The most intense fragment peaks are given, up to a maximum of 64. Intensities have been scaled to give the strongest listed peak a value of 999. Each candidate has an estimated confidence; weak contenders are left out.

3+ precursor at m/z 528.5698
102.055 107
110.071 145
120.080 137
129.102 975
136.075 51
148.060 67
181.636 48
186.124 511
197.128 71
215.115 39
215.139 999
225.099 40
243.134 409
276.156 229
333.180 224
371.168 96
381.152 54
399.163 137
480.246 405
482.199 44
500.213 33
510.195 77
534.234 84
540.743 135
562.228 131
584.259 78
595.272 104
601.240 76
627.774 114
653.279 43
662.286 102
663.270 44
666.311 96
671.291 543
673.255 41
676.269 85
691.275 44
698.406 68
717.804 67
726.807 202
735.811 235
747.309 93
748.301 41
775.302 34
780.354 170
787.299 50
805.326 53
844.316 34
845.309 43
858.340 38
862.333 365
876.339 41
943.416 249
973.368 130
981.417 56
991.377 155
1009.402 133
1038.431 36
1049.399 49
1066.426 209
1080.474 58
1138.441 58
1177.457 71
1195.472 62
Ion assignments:
mz,ion
148.060,y1
276.156,y2
333.180,y3
480.246,y4
595.272,y5
666.311,y6
780.354,y7
943.416,y8
1080.474,y9
540.743,y9(2+)
584.259,y10(2+)
627.774,y11(2+)
671.291,y12(2+)
735.811,y13(2+)
243.134,b2
662.286,y12-18(2+)
726.807,y13-18(2+)
215.139,a2
186.124,internal GK
225.099,internal SH
399.163,internal SSSH
102.055,imm(E)
110.071,imm(H)
120.080,imm(F)
136.075,imm(Y)
Putative IDs: {"LESSSHYNADFGKE": "very high, 99%"}
Modifications: none
Elemental formula: C68H98N18O26
Calculated mass: 1582.6900 Da
Error: -1.5 ppm
Matched intensity: 59%
Backbone bonds with an ion: 13 of 13
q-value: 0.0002
Precursor neutral mass: 1582.688 Da

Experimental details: The material is from Arabidopsis thaliana. The sample: genotype: DCS3 overexpression (HA tag); treatment: immunoprecipitation bait DCS3 (HA tag). The digesting enzyme was trypsin. Instrument: Orbitrap Fusion, HCD.